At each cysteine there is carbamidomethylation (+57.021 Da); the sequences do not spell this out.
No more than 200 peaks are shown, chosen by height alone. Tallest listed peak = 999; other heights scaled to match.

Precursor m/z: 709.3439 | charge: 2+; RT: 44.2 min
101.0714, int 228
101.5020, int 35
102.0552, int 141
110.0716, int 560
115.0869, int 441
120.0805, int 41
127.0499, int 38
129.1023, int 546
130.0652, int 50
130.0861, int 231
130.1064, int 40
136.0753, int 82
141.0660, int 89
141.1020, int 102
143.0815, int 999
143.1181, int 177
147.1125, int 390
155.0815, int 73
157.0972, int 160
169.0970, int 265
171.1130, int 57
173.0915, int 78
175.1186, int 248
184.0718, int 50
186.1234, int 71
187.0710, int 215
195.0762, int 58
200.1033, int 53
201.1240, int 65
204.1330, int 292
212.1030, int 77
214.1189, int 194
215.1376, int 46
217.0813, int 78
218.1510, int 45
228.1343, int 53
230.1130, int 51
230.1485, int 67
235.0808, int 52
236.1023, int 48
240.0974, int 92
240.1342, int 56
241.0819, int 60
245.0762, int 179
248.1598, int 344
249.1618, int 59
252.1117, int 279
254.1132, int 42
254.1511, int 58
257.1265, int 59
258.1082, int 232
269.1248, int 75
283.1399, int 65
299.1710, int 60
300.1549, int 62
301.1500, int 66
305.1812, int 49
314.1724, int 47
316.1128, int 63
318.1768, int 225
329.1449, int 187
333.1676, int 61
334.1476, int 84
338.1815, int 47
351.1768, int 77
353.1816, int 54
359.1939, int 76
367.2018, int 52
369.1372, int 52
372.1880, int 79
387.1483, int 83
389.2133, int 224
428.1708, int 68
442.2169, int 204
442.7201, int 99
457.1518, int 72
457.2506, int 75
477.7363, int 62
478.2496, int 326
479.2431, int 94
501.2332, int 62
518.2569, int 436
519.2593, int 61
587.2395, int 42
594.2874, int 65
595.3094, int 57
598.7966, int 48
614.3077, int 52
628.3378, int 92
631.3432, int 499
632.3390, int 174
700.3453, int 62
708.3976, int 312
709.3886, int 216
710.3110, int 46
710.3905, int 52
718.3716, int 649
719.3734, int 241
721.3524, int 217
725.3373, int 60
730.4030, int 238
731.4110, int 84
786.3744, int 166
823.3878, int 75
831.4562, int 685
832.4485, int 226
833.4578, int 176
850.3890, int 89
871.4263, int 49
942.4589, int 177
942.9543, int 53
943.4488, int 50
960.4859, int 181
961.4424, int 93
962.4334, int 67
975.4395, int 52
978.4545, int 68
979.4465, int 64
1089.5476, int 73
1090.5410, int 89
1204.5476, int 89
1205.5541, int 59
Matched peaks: 143.08 (b2), 831.46 (y8), 129.10 (y1-18), 631.34 (y6), 115.09 (a2), 518.26 (y5), 147.11 (y1), 204.13 (y2), 730.40 (y7), 258.11 (AAD internal), 130.09 (y1-17), 318.18 (y3), 389.21 (y4), 214.12 (b3), 329.14 (b4), 960.49 (y9), 102.06 (immonium E), 731.41 (y7 isotope), 387.15 (AADE internal), 372.19 (y4-17), 1089.55 (y10), 186.12 (a3), 301.15 (y3-17), 316.11 (ADE internal), 501.23 (y5-17), 700.35 (parent-18^2+), 519.26 (y5 isotope), 614.31 (y6-17), 314.17 (IEA internal), 130.11 (y1-18 isotope)
Top candidate: AAADEETVIEANGK
Match confidence: almost certain
Calculated mass: 1416.6733 Da
Precursor error: -0.0 ppm
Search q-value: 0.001
Taxon: Chlorella vulgaris
Peptide ends: one end was not made by the enzyme
Order not shown by the fragments: none

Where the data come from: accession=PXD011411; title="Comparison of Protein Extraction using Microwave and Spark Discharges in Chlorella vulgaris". This sample is of Chlorella vulgaris origin. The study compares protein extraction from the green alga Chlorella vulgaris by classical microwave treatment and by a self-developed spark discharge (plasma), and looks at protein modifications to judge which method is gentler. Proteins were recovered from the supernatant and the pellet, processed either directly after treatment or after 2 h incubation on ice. Sample conditions: material: whole cells; treatment: spark discharge; extract: pellet; time: directly processed. Protease for the digest: trypsin. How were the spectra acquired? On Q Exactive, using HCD.